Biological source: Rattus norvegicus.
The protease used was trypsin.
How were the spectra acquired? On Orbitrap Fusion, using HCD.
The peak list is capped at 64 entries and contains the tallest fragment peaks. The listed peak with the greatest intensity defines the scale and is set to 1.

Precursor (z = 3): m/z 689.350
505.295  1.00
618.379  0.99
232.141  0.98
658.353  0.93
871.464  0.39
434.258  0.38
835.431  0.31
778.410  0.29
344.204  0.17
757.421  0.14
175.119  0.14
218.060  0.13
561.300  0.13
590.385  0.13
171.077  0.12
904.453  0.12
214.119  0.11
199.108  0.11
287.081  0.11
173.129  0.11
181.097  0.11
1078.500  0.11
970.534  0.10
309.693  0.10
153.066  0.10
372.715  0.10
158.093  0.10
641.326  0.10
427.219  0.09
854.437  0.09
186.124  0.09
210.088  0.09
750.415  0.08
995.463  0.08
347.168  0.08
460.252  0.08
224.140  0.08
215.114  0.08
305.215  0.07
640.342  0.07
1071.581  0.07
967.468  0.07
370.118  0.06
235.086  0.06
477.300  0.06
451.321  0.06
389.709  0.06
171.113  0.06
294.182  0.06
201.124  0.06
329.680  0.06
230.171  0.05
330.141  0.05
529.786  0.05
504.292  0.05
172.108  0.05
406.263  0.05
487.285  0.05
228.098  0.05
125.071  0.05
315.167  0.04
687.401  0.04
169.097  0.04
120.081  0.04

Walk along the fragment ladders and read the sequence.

The precursor has m/z 689.350 and charge 3+, which gives a neutral mass of 2065.028 Da.

For the y series, read from the C-terminus and start from water plus a proton (19.018):
y1 175.119: +156.101 = R
y2 232.141: +57.022 = G
y3 347.168: +115.027 = D
y4 460.252: +113.084 = L/I
y5 561.300: +101.048 = T
y6 658.353: +97.053 = P
y7 757.421: +99.068 = V
y8 871.464: +114.043 = N
y9 970.534: +99.070 = V
y10 1071.581: +101.047 = T
MH+ - last y ion: 994.45 = a gap, not read here

b ions, from the N-terminus, starting at a proton (1.007):
b1 434.258: +433.251 = E with the terminal +304.21
b2 505.295: +71.037 = A
b3 618.379: +113.084 = L/I
b4 778.410: +160.031 = C(+57.02)
b5 835.431: +57.021 = G
b6 995.463: +160.032 = C(+57.02)

Answer: the peptide is [TMTpro]-EALC[Carbamidomethyl]GC[Carbamidomethyl]TVNVPTLDGR, with calculated mass 2065.026 Da. Caveat: nothing in these steps tells L from I.

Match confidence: 99%
Fragment matches: 158.093 = y1-NH3; 171.113 = internal PT-CO; 173.129 = internal TV-CO; 175.119 = y1; 181.097 = internal PT-H2O; 186.124 = internal VN-CO; 199.108 = internal PT; 201.124 = internal TV; 214.119 = internal VN; 215.114 = y2-NH3; 218.060 = internal C[Carbamidomethyl]G; 232.141 = y2; 305.215 = cleaved tag; 315.167 = internal TVN; 329.680 = y6^2; 330.141 = y3-NH3; 347.168 = y3; 406.263 = a1; 427.219 = internal PTLD; 434.258 = b1; 460.252 = y4; 477.300 = a2; 487.285 = b2-H2O; 505.295 = b2; 561.300 = y5; 590.385 = a3; 618.379 = b3; 640.342 = y6-H2O; 641.326 = y6-NH3; 658.353 = y6; 750.415 = a4; 757.421 = y7; 778.410 = b4; 835.431 = b5; 854.437 = y8-NH3; 871.464 = y8; 967.468 = a6; 970.534 = y9; 995.463 = b6; 1071.581 = y10; 1078.500 = b7-H2O